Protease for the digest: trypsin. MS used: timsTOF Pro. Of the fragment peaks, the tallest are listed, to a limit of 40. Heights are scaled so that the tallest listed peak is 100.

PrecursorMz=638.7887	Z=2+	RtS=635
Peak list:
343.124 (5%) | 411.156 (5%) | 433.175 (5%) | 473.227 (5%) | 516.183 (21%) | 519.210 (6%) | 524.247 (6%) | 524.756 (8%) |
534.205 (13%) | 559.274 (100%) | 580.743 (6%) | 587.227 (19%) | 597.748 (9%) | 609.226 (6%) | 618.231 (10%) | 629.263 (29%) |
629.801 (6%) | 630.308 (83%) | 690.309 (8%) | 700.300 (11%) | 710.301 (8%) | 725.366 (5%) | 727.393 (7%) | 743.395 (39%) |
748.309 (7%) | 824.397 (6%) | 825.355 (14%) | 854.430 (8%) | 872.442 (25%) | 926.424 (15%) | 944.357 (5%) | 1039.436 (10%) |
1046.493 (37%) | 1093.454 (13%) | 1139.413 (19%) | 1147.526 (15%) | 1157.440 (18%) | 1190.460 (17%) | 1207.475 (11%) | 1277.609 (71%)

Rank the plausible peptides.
{"ETC(+71.04)ELAPGEEK": "90%"}

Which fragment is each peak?
mz,ion
516.183,b4-H2O
559.274,y5
629.263,b5-H2O
630.308,y6
700.300,b6-H2O
743.395,y7
854.430,y8-H2O
872.442,y8
1046.493,y9
1147.526,y10

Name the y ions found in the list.
y5, y6, y7, y8, y9 and y10.

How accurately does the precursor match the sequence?
The deviation from the calculated m/z of 638.7899 is -1.9 ppm.

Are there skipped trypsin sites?
None were missed.